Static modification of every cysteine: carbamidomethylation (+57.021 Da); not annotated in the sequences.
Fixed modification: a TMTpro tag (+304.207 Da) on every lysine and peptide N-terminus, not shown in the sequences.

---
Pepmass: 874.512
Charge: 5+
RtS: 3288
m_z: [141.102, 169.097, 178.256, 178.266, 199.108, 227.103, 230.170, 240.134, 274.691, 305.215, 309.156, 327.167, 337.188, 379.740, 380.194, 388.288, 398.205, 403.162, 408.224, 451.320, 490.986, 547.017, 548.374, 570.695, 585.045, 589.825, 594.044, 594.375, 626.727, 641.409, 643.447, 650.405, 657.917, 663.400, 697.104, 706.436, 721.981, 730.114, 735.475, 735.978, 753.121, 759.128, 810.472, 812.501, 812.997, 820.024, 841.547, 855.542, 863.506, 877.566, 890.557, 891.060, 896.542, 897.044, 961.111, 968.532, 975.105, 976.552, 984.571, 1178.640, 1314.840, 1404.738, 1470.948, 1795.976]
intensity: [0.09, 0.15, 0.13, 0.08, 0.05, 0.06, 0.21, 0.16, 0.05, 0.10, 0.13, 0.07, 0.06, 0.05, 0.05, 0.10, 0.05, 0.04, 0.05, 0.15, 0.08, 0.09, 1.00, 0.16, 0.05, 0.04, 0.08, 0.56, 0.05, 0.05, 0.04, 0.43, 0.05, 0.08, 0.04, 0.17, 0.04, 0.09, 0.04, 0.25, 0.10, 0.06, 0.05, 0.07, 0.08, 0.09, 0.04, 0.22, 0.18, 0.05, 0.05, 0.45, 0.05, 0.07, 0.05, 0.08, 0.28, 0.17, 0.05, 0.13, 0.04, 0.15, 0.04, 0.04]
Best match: KETAKPAAAPAPAASAAPEPLKDSAFDPK
Probability correct: 0.99
Modifications: only the fixed ones; Formula: C167[13C]35H328N38[15N]10O56; Intensity explained: 73%; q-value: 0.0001; Protein match: Myosin, light polypeptide 4 (Myl4, D6RFU4); Residues: 10-38; Taxon: Mus musculus; Precursor neutral mass: 4367.524 Da
Assignments: internal PA-CO 141.102; internal PA 169.097; internal PE-CO 199.108; internal PE 227.103; internal PAA 240.134; y2++ 274.691; whole tag 305.215; internal PAAS 327.167; internal APAP 337.188; internal PAASA 398.205; internal PAAAP 408.224; y1 451.320; b5+++ 490.986; b7+++ 547.017; y2 548.374; b8+++ 570.695; b9+++ 594.375; b10+++ 626.727; internal PLK 643.447; b11+++ 650.405; y3 663.400; b13+++ 706.436; b14+++ 730.114; b5++ 735.978; b15+++ 759.128; y4 810.472; b7++ 820.024; b8++ 855.542; y10++ 863.506; b9++ 891.060; y6 968.532; b11++ 975.105; y12++ 976.552; internal PEPLKD 984.571; b5 1470.948

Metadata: Taxon: Mus musculus. Recorded for this sample: material: heart. Proteins were subjected to digestion with trypsin. Tandem mass spectra were obtained on Orbitrap Fusion Lumos by means of HCD fragmentation.